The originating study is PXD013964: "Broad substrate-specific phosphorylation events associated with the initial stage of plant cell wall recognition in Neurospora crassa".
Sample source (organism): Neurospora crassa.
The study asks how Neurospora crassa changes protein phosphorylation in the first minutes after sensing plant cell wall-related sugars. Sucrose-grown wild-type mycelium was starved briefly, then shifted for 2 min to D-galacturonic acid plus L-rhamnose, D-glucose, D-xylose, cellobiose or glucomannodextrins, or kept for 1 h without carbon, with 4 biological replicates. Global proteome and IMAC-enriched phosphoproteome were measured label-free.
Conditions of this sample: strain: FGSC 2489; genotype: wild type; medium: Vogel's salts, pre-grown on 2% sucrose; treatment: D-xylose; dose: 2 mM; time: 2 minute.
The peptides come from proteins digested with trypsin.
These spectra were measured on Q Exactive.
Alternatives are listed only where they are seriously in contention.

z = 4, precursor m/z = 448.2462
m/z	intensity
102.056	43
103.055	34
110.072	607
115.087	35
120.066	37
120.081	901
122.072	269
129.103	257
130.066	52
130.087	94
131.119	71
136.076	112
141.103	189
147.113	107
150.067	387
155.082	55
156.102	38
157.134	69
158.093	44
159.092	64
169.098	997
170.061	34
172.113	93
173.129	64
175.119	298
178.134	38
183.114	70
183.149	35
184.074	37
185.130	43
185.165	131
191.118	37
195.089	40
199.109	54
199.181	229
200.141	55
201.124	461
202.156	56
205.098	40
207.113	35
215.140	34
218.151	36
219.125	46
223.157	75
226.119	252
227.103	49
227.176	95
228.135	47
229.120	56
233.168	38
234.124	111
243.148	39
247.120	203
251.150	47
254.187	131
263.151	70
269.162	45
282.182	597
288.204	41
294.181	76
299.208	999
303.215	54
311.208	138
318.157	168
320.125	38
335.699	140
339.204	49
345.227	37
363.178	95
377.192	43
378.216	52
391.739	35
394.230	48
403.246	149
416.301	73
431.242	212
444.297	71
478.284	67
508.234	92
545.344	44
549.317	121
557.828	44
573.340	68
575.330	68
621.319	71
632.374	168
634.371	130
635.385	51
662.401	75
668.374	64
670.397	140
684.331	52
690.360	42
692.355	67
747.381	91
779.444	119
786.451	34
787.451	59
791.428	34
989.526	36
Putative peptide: DLFAHKDAIFSELKR
Chance of being right: 0.99
Runners-up: -
Mods: none; Calculated mass: 1788.9523 Da; Precursor mass error: +1.9 ppm; Matched intensity: 23%; Bond coverage: 7 of 14; Protein match: Rho-GTPase-activating protein 8 (NCU09537, Q7S2C4)
Ions assigned:
102.056	Imm-E
110.072	Imm-H
120.081	Imm-F
158.093	y1-NH3
175.119	y1
200.141	y3-NH3++
201.124	a2
229.120	b2
303.215	y2
416.301	y3
545.344	y4
632.374	y5
779.444	y6